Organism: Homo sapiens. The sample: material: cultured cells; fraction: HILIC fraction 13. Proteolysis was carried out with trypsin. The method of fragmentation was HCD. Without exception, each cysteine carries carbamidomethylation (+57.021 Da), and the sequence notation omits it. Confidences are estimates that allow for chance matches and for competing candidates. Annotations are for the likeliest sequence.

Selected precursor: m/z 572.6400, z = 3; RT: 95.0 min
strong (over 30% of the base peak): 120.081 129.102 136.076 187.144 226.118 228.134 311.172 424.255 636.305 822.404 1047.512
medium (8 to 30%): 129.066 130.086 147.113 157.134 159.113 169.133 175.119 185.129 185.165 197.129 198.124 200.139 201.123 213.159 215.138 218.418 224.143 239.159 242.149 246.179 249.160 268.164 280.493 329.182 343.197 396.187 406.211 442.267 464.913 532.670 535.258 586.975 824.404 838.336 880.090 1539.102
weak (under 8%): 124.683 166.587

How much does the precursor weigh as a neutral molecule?
Applying (m/z − 1.00728) × 3 yields 1714.898 Da.

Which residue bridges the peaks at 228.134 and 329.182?
The spacing comes out at 101.048. That corresponds to threonine (T), residue mass 101.048.

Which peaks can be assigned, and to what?
y1 +K 147.113, y2 +V 246.179, y3 +C 406.211, y4 +E 535.258, y5 +T 636.305, y7 +SV 822.404, y9 +PQ 1047.512, b2 +[+43.0058]-AI 228.134, b3 +T 329.182, b4 +I 442.267, y1-H2O 129.102, y1-NH3 130.086, b3-H2O 311.172, b4-H2O 424.255, a2 200.139, int(AG) 129.066, int(IA-CO) 157.134, int(VP-CO) 169.133, int(IA) 185.129, int(IT-CO) 187.144, int(VP) 197.129, int(PQ-CO) 198.124, int(VT) 201.123, int(IT) 215.138, int(PQ) 226.118, int(IAG) 242.149, int(TIAG) 343.197

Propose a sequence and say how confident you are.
{"[+43.0058]-AITIAGVPQSVTECVK": "high, 99%"}

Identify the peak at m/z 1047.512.
The peak at m/z 1047.512 is the ion y9, which here means the last 9 residues (PQSVTECVK), charge 1+.